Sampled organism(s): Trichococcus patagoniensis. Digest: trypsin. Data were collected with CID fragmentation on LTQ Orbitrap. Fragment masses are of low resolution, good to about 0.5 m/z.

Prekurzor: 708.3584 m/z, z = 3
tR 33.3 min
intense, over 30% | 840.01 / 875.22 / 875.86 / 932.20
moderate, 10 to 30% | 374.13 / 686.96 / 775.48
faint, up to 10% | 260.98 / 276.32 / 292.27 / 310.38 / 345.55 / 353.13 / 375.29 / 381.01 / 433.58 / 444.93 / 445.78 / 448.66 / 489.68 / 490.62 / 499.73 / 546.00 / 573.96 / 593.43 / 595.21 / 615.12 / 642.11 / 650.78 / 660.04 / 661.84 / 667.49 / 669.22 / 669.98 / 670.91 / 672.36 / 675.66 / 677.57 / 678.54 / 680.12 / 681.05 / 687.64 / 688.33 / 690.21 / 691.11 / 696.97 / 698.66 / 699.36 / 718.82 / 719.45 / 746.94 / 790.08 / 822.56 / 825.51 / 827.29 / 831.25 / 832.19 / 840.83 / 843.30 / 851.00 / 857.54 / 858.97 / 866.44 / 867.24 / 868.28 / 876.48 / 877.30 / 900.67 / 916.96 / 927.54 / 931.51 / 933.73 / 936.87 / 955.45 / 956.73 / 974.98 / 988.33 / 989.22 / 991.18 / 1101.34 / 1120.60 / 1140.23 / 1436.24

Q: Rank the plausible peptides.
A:
1) M[Oxidation]LIAELPGVGAEYPM[Oxidation]SREK: very strong

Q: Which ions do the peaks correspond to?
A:
260.98	b2
374.13	b3
375.29	b3 isotope
444.93	b4
445.78	b4 isotope
681.05	b13^2+
686.96	b6
718.82	y13^2+
775.48	y14^2+
840.01	y15^2+
866.44	y16-18^2+
875.86	y16^2+
932.20	y17^2+
988.33	y18^2+

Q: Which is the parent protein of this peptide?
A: Aldehyde-alcohol dehydrogenase (C8U37_1337, A0A2T5I843), residues 332 to 350.